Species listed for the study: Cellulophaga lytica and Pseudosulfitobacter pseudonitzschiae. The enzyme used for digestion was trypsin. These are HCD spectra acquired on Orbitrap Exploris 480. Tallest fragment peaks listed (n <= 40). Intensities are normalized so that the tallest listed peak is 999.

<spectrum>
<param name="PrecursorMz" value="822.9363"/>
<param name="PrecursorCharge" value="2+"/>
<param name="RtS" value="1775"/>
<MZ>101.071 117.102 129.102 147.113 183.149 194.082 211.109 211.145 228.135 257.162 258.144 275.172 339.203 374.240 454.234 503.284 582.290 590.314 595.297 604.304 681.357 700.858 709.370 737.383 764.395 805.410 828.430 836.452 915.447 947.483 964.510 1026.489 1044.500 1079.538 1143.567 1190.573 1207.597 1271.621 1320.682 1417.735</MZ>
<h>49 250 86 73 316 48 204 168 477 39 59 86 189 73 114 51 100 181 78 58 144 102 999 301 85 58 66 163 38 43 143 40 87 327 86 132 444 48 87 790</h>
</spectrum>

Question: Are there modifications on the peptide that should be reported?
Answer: No reportable modification.

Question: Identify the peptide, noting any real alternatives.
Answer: VQPIQDQVFSEVQK
How sure: 99%
Lower-ranked matches: none

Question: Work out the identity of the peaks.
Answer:
m/z 101.071: Q immonium
m/z 129.102: y1-H2O
m/z 147.113: y1
m/z 183.149: int(PI-CO)
m/z 211.109: b2-NH3
m/z 211.145: int(PI)
m/z 228.135: b2
m/z 257.162: y2-H2O
m/z 258.144: y2-NH3
m/z 275.172: y2
m/z 339.203: int(QPI)
m/z 374.240: y3
m/z 503.284: y4
m/z 582.290: int(PIQDQ)
m/z 590.314: y5
m/z 595.297: y10-H2O++
m/z 604.304: y10++
m/z 681.357: b6
m/z 700.858: y12-NH3++
m/z 709.370: y12++
m/z 737.383: y6
m/z 764.395: y13-H2O++
m/z 836.452: y7
m/z 947.483: y8-NH3
m/z 964.510: y8
m/z 1079.538: y9
m/z 1190.573: y10-NH3
m/z 1207.597: y10
m/z 1271.621: b11
m/z 1320.682: y11
m/z 1417.735: y12

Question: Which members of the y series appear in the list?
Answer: y1, y2, y3, y4, y5, y6, y7, y8, y9, y10, y11 and y12.

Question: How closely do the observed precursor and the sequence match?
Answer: The deviation from the calculated m/z of 822.9332 is +3.7 ppm.

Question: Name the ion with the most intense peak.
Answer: The peak at m/z 709.370 belongs to y12++, i.e. the last 12 residues (PIQDQVFSEVQK), charge 2+.

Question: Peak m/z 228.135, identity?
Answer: m/z 228.135 represents b2, namely the first 2 residues (VQ), charge 1+.